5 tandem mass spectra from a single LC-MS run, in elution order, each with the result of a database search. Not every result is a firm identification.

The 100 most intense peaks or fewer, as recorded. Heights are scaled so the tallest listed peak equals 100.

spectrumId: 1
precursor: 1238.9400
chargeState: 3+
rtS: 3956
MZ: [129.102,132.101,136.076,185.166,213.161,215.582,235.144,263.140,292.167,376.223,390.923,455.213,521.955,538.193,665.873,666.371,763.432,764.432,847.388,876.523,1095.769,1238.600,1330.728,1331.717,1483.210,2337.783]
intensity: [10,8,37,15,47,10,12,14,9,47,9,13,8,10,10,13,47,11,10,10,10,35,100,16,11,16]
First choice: LVYVC(+57.02)DPVLGDKWDGEGSMYVPEDLLPVYKEK as its M+1 isotope
How sure: toss-up
Alternatives: none
Peak annotations:
129.102  y1-H2O
136.076  Imm-Y
185.166  a2
213.161  b2
235.144  internal-VY-CO
263.140  internal-VY
292.167  internal-YK
376.223  b3
455.213  internal-PEDL
538.193  internal-YVC(+57.02)D
665.873  y11^2
666.371  y5
763.432  y6
764.432  y6 M+1
847.388  b7
876.523  y7
1330.728  y11

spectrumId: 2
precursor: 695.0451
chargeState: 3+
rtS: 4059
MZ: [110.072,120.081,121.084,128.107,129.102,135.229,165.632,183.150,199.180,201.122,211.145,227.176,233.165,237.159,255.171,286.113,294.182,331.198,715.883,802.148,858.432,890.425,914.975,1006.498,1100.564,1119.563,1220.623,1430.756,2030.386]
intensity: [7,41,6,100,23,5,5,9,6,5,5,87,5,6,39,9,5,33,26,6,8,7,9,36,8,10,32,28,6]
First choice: RPLREPVEIPRPFGFQSG as its M+1 isotope
How sure: toss-up
Alternatives: none
Peak annotations:
120.081  Imm-F
121.084  Imm-F M+1
715.883  y13^2
858.432  y15^2
914.975  y16^2
1430.756  y13

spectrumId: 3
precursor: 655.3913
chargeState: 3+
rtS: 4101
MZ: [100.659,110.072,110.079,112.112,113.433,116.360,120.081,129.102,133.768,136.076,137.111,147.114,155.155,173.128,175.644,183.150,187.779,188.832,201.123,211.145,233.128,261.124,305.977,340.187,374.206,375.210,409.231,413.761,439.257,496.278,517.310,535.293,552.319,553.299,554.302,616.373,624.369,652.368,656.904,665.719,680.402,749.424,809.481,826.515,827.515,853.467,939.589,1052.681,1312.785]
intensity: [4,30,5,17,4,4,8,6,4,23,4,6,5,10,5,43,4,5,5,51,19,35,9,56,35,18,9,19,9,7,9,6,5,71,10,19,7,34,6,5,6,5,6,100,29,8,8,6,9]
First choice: (+26.02)-IAEVGGVPYLLPLVNQKK
How sure: very likely
Alternatives: none
Modifications: an acetaldehyde adduct on the N-terminus
Protein's organism: Homo sapiens
Peak annotations:
112.112  a1
129.102  y1-H2O
136.076  Imm-Y
147.114  y1
183.150  a2
211.145  b2
233.128  internal-PY-CO
261.124  internal-PY
340.187  b3
374.206  internal-PYL
375.210  internal-PYL M+1
413.761  y7^2
439.257  b4
496.278  b5
517.310  y4
535.293  b6-H2O
553.299  b6
554.302  b6 M+1
616.373  y5
624.369  a7
652.368  b7
749.424  b8
809.481  y7-NH3
826.515  y7
827.515  y7 M+1
939.589  y8
1052.681  y9
1312.785  y11

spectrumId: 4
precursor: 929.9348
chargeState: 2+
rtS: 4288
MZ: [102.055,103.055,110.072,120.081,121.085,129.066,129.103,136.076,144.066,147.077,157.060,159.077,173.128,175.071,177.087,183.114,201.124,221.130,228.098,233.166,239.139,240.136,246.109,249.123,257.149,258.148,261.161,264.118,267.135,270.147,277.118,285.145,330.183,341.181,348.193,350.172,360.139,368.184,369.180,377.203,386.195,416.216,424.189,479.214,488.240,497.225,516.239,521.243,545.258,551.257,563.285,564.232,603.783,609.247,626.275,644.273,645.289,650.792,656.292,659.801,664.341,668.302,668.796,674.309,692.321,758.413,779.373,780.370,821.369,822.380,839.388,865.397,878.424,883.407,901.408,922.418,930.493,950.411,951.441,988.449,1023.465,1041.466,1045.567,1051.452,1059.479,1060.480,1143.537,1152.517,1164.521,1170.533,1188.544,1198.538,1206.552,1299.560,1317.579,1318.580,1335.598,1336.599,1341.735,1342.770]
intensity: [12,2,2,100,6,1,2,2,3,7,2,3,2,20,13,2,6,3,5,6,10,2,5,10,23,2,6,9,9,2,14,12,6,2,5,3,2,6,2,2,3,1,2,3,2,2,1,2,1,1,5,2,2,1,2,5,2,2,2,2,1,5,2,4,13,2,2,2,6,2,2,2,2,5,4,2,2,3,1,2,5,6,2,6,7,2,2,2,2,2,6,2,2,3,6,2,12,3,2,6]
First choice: (+42.01)-ELTEEKESAFEFLSSA
How sure: very likely
Alternatives: none
Modifications: acetylation on the N-terminus
Protein's organism: Homo sapiens
Peak annotations:
102.055  Imm-E
120.081  Imm-F
121.085  Imm-F M+1
144.066  a1
147.077  internal-SS-CO
157.060  internal-SS-H2O
159.077  y2-H2O
173.128  internal-LS-CO
175.071  internal-SS
177.087  y2
183.114  internal-LS-H2O
201.124  internal-LS
233.166  internal-FL-CO
246.109  y3-H2O
249.123  internal-FE-CO
257.149  a2
261.161  internal-FL
264.118  y3
267.135  b2-H2O
277.118  internal-FE
285.145  b2
330.183  internal-FLS-H2O
348.193  internal-FLS
360.139  internal-TEE
368.184  b3-H2O
377.203  y4
386.195  b3
416.216  internal-KESA
424.189  internal-FEF
497.225  b4-H2O
521.243  b9-H2O^2
603.783  b10^2
626.275  b5-H2O
644.273  b5
668.302  b11^2
883.407  b7-H2O
901.408  b7
988.449  b8
1041.466  b9-H2O
1059.479  b9
1060.480  b9 M+1
1188.544  b10-H2O
1206.552  b10
1317.579  b11-H2O
1318.580  b11-H2O M+1
1335.598  b11
1336.599  b11 M+1

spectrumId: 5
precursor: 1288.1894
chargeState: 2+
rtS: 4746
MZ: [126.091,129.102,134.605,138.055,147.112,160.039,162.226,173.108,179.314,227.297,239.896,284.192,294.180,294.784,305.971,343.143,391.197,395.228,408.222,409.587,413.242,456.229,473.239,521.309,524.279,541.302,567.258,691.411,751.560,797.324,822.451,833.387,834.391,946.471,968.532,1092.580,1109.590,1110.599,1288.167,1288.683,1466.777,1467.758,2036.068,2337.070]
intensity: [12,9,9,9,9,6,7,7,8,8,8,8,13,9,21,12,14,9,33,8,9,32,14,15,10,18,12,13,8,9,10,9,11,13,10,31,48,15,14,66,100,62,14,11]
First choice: unassigned

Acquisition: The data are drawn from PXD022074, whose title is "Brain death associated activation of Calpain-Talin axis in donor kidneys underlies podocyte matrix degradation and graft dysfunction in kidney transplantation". The sample was prepared from Homo sapiens. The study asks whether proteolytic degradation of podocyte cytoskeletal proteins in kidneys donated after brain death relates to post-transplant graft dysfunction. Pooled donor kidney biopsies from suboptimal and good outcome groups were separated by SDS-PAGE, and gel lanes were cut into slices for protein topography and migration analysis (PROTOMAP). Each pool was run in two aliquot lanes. Protease for the digest: trypsin. The mass spectrometer used for acquisition was Q Exactive HF.